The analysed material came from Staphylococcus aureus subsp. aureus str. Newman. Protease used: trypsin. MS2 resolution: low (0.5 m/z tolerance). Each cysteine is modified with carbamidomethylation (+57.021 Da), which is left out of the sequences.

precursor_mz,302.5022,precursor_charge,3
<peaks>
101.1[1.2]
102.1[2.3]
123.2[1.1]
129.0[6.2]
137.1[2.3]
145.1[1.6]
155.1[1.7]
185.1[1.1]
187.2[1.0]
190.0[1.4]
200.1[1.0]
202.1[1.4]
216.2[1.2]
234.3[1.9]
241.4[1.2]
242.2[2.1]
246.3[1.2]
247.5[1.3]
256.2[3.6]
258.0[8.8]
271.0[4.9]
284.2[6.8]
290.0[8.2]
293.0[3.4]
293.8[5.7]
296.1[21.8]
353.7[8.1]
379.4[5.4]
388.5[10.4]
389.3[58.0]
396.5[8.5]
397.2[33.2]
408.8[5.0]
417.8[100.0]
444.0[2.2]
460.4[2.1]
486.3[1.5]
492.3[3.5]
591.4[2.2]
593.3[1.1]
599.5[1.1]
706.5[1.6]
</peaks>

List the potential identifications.
AGADVIHSK[Label:13C(6)15N(2)] - 99%

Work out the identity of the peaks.
417.8 [y8^2], 389.3 [y7^2], 296.1 [y5^2], 353.7 [y6^2], 129.0 [b2], 379.4 [y3], 408.8 [y8-H2O^2], 492.3 [y4], 137.1 [y1-H2O], 591.4 [y5], 242.2 [y2]

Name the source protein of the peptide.
Ribonuclease J 1 (rnj1, Q99V09), residues 351 to 359.

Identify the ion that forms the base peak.
m/z 417.8 is due to y8^2, that is, the last 8 residues (GADVIHSK), charge 2+.

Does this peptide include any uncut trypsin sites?
There are none.

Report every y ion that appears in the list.
y2, y3, y4, y5, y6, y7 and y8.